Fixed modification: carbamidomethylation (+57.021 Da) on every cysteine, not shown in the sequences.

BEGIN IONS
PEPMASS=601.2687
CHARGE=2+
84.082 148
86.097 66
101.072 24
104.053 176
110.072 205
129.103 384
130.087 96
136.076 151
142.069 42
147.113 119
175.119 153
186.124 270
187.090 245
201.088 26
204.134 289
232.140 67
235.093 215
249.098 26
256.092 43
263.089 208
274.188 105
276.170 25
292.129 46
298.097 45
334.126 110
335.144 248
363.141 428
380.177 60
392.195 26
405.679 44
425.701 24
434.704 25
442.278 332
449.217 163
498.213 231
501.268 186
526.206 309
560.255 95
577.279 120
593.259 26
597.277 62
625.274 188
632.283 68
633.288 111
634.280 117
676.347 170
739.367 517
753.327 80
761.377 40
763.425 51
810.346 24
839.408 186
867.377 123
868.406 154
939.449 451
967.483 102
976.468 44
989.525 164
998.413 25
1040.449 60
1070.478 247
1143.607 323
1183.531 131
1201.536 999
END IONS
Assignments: 86.097 -> immonium L/I, 104.053 -> immonium M, 110.072 -> immonium H, 175.119 -> y1, 232.140 -> y2, 235.093 -> a2, 263.089 -> b2, 334.126 -> b3, 425.701 -> y7-H2O^2+, 434.704 -> y7^2+, 442.278 -> y4, 739.367 -> y6, 868.406 -> y7, 939.449 -> y8, 1070.478 -> y9, 1201.536 -> precursor
Best candidate: MMAEHCPLGR
Assignment confidence: high
Molecular formula: C48H80N16O14S3
Theoretical neutral mass: 1200.5202 Da
Precursor mass error: +2.2 ppm
Cleavages seen: 7 of 9
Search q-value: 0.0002
Measured neutral mass: 1200.523 Da
Residues the ladder does not order: H5-C6, P7-L8

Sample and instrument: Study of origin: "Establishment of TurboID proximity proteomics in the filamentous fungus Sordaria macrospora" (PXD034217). The sample is from Sordaria macrospora. Conditions of this sample: material: mycelium; medium: Sordaria Westergaard's medium with 50 nM biotin and 40 mg/L arginine; time: 4 days growth; treatment: biotin boost 10 µM, 30 min; extract: biotin affinity purification (Strep-Tactin). The proteins had been digested by trypsin. For these measurements the instrument was Q Exactive HF. The peak lists were processed by MaxQuant, which moves fragments of known charge to their 1+ m/z.